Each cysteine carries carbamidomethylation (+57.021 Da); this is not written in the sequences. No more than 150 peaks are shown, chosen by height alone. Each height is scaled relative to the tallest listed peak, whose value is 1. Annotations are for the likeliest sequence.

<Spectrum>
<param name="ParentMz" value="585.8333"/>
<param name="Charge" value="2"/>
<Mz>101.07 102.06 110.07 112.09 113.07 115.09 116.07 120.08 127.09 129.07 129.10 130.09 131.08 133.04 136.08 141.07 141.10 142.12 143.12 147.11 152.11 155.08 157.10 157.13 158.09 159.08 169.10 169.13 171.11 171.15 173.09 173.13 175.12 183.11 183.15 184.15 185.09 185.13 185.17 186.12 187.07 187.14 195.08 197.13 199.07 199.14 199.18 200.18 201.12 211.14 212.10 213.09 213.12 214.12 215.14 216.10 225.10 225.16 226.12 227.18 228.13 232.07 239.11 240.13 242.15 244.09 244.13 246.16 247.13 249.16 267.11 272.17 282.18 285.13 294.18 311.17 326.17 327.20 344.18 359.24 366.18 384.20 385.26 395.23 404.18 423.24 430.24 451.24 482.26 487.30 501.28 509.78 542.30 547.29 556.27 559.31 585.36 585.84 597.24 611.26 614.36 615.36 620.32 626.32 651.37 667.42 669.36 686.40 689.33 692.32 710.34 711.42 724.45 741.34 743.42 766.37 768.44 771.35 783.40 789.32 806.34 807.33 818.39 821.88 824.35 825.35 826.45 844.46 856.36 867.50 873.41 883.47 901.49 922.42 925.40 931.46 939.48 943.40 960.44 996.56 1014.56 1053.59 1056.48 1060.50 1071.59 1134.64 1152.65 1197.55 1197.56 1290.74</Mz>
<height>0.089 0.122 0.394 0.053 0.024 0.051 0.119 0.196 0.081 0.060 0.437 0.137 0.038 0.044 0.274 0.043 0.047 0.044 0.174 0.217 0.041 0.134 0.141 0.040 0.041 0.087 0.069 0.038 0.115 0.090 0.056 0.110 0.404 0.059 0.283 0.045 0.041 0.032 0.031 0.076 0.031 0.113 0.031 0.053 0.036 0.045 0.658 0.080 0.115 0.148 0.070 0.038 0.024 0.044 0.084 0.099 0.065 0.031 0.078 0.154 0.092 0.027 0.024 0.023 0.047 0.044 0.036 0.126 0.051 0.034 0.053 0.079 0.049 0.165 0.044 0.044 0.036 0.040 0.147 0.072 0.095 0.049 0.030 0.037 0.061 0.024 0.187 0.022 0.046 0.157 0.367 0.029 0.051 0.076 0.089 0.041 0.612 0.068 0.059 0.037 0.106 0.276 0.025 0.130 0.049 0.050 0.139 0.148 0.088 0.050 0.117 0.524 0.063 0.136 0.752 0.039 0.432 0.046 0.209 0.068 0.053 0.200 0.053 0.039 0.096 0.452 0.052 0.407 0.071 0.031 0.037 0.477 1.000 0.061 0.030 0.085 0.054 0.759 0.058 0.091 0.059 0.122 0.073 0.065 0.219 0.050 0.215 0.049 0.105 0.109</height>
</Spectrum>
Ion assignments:
- y9, 901.49
- y7, 743.42
- y9-18, 883.47
- a2, 129.10
- y8, 844.46
- y1, 175.12
- y5, 615.36
- y11, 1071.59
- y4, 487.30
- y6, 686.40
- b2, 157.10
- y2, 246.16
- y11-18, 1053.59
- internal GTG, 216.10
- internal GLG, 228.13
- imm Q, 101.07
- y3, 359.24
- imm R-17, 112.09
- y8-18, 826.45
- y1-17, 158.09
- b4, 327.20
Match: VGLGTGAQQLAR (high, 99%)
Matched intensity: 28% | Cleavages seen: 11 of 11 | Source protein: Uncharacterized protein (Tb08.28F14.530, Q57W68) | Species: Trypanosoma brucei | Neutral mass: 1169.652 Da | Stretches of unproven order: none

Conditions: Sample organism: Trypanosoma brucei. Conditions of this sample: material: cells; time: bloodstream form. Peptides were generated by digestion with trypsin. MS instrument: Q Exactive. Processing: isotope clusters collapsed and converted to charge 1; other peaks left as measured.